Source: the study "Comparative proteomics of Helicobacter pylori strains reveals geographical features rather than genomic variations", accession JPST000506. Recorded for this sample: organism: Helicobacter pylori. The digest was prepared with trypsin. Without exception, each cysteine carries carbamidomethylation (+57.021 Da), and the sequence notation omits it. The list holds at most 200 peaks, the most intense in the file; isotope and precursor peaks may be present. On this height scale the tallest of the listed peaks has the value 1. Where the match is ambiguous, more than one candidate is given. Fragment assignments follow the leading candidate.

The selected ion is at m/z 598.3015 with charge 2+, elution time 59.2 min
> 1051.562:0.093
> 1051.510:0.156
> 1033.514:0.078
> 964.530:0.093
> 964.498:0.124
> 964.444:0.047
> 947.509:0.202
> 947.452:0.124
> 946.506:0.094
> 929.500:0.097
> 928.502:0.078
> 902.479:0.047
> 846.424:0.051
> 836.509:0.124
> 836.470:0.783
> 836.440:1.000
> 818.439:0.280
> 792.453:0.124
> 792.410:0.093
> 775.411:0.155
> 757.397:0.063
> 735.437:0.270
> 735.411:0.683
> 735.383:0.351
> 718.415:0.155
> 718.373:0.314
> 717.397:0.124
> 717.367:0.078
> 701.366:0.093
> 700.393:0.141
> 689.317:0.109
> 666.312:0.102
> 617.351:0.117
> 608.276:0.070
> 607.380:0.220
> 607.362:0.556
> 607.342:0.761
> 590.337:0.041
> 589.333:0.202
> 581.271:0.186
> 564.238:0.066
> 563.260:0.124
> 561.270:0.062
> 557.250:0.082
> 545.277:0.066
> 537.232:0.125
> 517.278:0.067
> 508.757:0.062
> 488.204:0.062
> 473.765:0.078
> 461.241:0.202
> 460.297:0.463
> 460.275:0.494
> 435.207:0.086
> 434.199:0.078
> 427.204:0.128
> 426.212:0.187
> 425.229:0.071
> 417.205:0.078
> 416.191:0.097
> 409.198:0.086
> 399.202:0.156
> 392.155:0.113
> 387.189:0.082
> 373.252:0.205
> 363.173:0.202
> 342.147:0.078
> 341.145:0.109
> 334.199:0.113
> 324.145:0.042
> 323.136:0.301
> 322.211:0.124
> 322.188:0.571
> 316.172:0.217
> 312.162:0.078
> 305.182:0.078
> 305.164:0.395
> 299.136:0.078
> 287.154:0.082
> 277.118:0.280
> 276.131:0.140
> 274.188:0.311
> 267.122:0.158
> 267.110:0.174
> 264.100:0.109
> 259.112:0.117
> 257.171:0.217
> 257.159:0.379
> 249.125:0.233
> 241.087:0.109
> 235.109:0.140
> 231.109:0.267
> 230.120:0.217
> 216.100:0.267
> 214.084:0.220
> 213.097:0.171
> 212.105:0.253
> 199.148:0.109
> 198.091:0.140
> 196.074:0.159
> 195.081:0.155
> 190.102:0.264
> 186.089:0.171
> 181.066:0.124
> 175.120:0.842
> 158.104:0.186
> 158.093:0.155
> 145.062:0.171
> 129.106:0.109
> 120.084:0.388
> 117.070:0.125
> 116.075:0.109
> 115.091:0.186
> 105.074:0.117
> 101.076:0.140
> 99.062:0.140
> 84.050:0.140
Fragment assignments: 120.084 Imm-F; 145.062 b2; 158.093 y1-17; 175.120 y1; 214.084 b3-18; 274.188 y2; 460.297 y4; 473.765 y8-18^2; 517.278 y9-18^2; 607.362 y5; 836.470 y7; 947.509 y8-17; 964.530 y8; 1051.562 y9
Peptide: GSSQTQFSVVR
Estimated confidence: 0.99
Molecular formula: C50H82N16O18
Monoisotopic mass: 1194.5993 Da
Bond coverage: 7 of 10
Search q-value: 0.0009
Taxon: Helicobacter pylori
Residues whose order the peaks leave open: G1-S2, T5-Q6, S8-V9